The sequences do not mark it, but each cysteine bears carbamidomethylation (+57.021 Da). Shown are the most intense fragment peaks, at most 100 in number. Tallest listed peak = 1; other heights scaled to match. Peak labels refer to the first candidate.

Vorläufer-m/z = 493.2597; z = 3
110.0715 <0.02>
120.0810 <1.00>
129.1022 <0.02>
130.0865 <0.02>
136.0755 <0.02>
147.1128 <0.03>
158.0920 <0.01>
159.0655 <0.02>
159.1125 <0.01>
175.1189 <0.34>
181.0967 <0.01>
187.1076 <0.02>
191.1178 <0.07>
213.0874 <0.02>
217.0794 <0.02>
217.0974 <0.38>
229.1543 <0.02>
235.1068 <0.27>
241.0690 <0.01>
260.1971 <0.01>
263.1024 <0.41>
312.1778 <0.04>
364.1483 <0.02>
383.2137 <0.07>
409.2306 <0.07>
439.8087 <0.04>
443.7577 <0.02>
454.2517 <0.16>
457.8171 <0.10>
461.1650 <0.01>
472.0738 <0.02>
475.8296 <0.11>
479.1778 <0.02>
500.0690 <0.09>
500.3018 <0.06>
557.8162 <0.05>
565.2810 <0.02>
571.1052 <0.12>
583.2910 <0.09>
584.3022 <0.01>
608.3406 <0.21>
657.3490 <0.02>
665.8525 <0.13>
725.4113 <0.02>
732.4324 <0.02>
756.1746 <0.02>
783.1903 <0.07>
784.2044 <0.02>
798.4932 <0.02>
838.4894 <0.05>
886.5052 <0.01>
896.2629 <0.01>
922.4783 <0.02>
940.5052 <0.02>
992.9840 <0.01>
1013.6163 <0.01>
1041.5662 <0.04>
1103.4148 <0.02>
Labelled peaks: 175.1189 is y1 +R; 312.1778 is y2 +H; 409.2306 is y3 +P; 886.5052 is y7; 443.7577 is y7 2+; 500.3018 is y8 2+ +I; 557.8162 is y9 2+ +D; 608.3406 is y10 2+ +T; 665.8525 is y11 2+ +D; 263.1024 is b2 +FD; 364.1483 is b3 +T; 479.1778 is b4 +D; 158.0920 is y1-NH3; 732.4324 is y6-NH3; 461.1650 is b4-H2O; 235.1068 is a2; 110.0715 is immonium H; 120.0810 is immonium F
Candidate sequences:
- FDTDIHALRPHR | firm, 99%
Elemental formula: C65H100N22O18
Calculated mass: 1476.7586 Da
Precursor mass error: -0.9 ppm
Bonds covered: 8 of 11

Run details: Sample origin: Homo sapiens. Frag. method: HCD.